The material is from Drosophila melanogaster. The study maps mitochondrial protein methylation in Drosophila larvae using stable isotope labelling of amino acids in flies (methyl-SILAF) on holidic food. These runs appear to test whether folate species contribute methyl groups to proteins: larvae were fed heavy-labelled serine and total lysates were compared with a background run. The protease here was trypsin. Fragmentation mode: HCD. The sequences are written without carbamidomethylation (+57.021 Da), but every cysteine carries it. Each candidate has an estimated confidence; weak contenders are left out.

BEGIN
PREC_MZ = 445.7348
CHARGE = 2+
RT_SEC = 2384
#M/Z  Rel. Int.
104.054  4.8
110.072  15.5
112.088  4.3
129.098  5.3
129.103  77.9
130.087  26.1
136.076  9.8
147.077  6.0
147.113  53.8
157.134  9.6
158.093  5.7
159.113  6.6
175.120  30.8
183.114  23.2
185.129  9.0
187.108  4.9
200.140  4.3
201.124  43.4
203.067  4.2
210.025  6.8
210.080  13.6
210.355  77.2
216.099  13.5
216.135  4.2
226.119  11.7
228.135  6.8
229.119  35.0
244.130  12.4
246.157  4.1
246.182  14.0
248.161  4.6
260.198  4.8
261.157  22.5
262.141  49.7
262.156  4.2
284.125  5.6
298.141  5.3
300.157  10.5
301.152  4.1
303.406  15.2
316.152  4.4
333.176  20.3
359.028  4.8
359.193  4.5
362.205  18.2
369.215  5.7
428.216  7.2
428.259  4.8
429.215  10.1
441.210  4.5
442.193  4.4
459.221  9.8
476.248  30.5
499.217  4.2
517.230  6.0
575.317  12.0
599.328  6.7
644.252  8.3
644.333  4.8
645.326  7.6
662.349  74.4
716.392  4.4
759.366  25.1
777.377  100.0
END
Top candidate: IDSVNTNK 99%
Modified residues: none | Formula: C36H63N11O15 | Matched intensity: 57% | Backbone bonds with an ion: 7 of 7 | Taxon: Drosophila melanogaster | Neutral mass: 889.455 Da | Peptide ends: one end was not made by the enzyme | Residues the ladder does not order: none
Fragment assignments:
129.10: y1-H2O
130.09: y1-NH3
147.11: y1
159.11: int(SV-CO)
187.11: int(SV)
201.12: a2
203.07: int(DS)
216.10: int(NT)
229.12: b2
244.13: y2-NH3
261.16: y2
298.14: b3-H2O
301.15: int(SVN)
316.15: b3
362.21: y3
459.22: y4-NH3
476.25: y4
575.32: y5
644.33: y6-H2O
645.33: y6-NH3
662.35: y6
759.37: y7-H2O
777.38: y7